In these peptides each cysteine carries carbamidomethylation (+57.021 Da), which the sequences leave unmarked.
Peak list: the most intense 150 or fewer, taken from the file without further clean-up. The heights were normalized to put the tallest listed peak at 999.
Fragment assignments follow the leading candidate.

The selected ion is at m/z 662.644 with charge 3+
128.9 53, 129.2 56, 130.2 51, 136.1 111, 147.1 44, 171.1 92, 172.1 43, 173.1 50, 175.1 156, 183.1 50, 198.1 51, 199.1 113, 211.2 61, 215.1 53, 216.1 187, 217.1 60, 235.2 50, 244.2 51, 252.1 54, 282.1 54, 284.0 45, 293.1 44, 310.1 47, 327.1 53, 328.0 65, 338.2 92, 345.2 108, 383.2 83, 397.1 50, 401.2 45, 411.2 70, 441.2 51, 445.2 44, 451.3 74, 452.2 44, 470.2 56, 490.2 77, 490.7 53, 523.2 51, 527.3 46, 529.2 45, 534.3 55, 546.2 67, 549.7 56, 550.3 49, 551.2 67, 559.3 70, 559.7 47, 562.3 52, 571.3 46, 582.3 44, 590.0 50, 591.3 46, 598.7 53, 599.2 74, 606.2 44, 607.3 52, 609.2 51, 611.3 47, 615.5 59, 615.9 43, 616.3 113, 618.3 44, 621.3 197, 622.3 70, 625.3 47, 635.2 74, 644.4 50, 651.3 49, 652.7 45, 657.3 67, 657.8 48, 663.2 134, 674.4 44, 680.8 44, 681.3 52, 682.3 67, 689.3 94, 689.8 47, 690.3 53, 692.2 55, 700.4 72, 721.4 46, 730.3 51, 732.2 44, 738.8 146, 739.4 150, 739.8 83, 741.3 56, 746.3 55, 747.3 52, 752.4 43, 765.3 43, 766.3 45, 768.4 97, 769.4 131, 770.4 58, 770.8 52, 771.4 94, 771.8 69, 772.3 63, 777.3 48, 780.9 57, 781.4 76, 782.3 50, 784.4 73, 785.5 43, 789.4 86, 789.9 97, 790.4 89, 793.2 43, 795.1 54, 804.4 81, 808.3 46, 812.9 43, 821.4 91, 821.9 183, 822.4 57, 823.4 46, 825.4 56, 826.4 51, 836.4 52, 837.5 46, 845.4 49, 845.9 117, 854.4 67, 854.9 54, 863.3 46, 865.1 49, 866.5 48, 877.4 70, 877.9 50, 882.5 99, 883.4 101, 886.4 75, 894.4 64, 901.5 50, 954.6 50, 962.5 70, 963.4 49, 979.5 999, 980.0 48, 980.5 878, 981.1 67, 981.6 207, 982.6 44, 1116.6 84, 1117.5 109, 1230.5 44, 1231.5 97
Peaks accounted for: 136.1 = Y immonium | 175.1 = y1+ | 199.1 = b2-NH3+ | 216.1 = b2+ | 327.1 = b3-H2O+ | 338.2 = y2+ | 345.2 = b3+ | 451.3 = y3+ | 609.2 = b5+ | 616.3 = y10++ | 621.3 = y5+ | 622.3 = y5+ iso1 | 689.3 = y11++ | 768.4 = y6+ | 771.4 = y12++ | 821.9 = y13++ | 882.5 = y7+ | 979.5 = y8+ | 1116.6 = y9+ | 1230.5 = y10+
Assignment: TNETYM(+15.99)NHPNFGLLYR (99%)
Mods: oxidation on M6 | Molecular formula: C88H128N24O27S | Calculated monoisotopic mass: 1984.9101 Da | Cleavages seen: 13 of 15 | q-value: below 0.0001 | Protein: DUF3539 family protein (Tery_4902, Q10V98) | Location: 2-17 | Species: Trichodesmium erythraeum

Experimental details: Derived from Trichodesmium erythraeum IMS101. Conditions of this sample: strain: IMS101. The proteins were cleaved with trypsin. Which instrument? Orbitrap Fusion. Fragment tolerance: 0.5 m/z.